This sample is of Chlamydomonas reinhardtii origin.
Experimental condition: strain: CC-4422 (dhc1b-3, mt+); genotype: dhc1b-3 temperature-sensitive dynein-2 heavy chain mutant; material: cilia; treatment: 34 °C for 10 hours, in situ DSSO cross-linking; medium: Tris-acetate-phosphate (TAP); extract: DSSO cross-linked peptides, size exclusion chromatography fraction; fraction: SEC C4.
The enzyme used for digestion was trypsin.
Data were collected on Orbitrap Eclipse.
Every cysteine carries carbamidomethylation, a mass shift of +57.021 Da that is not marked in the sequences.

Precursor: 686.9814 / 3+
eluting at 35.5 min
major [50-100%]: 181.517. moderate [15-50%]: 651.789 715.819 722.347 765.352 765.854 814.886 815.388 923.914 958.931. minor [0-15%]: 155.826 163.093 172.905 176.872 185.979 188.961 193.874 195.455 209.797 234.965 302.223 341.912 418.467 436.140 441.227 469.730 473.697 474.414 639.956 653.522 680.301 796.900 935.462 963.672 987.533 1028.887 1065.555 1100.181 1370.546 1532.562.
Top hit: AAAGCVVAGHDDGGVAEAFER
Certainty: strong, 90%
Calculated mass: 2057.9225 Da
Matched intensity: 35%
Bonds covered: 8 of 20
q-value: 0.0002
Protein match: Uncharacterized protein (CHLRE_09g402960v5, A0A2K3DF77)
Position in protein: 35-55
Neutral mass: 2057.922 Da
Residues whose order the peaks leave open: A3-C5, H10-D12, G13-V15, A16-R21
Annotation: y12^2 at 651.789, y13^2 at 680.301, y14^2 at 715.819, y6 at 722.347, y15^2 at 765.352, y15^2 iso1 at 765.854, y16^2 at 814.886, y16^2 iso1 at 815.388, y9 at 935.462, y19^2 at 958.931